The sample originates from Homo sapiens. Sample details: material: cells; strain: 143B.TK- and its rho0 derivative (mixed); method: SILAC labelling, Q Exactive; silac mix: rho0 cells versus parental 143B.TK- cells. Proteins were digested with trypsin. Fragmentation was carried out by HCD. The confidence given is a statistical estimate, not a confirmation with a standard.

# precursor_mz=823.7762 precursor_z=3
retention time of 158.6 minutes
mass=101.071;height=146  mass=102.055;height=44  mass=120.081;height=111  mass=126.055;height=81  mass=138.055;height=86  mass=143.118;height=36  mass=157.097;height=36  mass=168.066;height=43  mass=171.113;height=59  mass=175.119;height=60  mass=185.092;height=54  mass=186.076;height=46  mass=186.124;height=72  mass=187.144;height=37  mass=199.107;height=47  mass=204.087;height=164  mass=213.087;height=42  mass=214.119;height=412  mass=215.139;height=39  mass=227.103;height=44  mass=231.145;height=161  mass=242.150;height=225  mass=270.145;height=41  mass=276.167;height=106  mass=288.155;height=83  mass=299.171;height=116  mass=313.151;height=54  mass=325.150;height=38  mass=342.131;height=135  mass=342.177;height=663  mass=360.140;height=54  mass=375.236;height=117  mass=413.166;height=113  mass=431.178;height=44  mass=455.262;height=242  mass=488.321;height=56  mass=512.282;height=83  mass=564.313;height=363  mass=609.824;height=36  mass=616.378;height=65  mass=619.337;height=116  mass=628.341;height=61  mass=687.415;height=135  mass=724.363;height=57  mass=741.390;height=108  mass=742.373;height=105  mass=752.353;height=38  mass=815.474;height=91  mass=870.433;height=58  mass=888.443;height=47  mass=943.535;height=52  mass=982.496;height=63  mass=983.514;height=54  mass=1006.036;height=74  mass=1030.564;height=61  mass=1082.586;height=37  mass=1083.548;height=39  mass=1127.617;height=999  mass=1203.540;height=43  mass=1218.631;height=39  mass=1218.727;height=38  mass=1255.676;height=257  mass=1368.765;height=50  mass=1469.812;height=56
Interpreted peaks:
y10: 1127.617
b3: 342.177
b2: 214.119
y10^2: 564.313
y11: 1255.676
b4: 455.262
internal-LQ: 242.150
imm(Q): 101.071
y6: 687.415
y3: 375.236
internal-QLG: 299.171
y11-H2O^2: 619.337
b7: 741.390
y2: 276.167
y7: 815.474
b5: 512.282
a2: 186.124
y5: 616.378
b10-H2O: 982.496
y11^2: 628.341
y9: 1030.564
y1: 175.119
internal-LG: 171.113
b7-NH3: 724.363
y4: 488.321
y13: 1469.812
internal-QPS: 313.151
internal-PS: 185.092
y8: 943.535
y12: 1368.765
internal-TI: 215.139
b11-H2O: 1083.548
b3-NH3: 325.150
internal-TI-CO: 187.144
internal-PS-CO: 157.097
internal-LG-CO: 143.118
Match: [Carbamyl]-GLQLGQTSTATIQPSQQAQIVTR
Conf.: very high
Competing matches: none
Modifications: carbamylation on the N-terminus
Elemental formula: C103H177N33O37
Calculated monoisotopic mass: 2468.2983 Da
Error: +3.4 ppm
Bond coverage: 18 of 22
Species: Homo sapiens
Observed mass: 2468.307 Da